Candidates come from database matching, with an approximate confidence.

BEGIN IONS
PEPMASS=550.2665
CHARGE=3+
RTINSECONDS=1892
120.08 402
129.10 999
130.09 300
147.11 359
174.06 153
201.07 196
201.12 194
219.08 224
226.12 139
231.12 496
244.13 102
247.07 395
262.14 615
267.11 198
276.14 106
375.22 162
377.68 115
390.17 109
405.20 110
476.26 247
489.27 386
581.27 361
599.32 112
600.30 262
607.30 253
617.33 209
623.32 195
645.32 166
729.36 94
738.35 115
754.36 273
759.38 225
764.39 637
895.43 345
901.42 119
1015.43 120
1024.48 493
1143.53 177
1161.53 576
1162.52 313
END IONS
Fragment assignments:
mz,ion
120.08,imm. F
129.10,y1-H2O
130.09,y1-NH3
147.11,y1
219.08,a2
244.13,y2-H2O
247.07,b2
262.14,y2
267.11,internal HE
276.14,internal FQ
375.22,y3
377.68,b6++
390.17,internal FQN
489.27,y4
581.27,y9++
599.32,y5-H2O
600.30,y5-NH3
607.30,b5-H2O
617.33,y5
645.32,y10++
754.36,b6
759.38,y12++
764.39,y6
895.43,y7
1015.43,b8-NH3
1024.48,y8
1143.53,y9-H2O
1161.53,y9
Hits:
#1 MDLKHEMFQNLDK (firm)
Theoretical neutral mass: 1647.7749 Da | Mass error: +1.7 ppm | Share of listed intensity explained: 79% | Species: Pseudoramibacter alactolyticus | Measured neutral mass: 1647.778 Da | Residues whose order the peaks leave open: none

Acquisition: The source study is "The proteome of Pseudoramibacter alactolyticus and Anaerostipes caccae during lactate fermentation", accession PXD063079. The study's record names Anaerostipes caccae and Pseudoramibacter alactolyticus. Protease for the digest: trypsin. Which instrument and fragmentation? Q Exactive and HCD.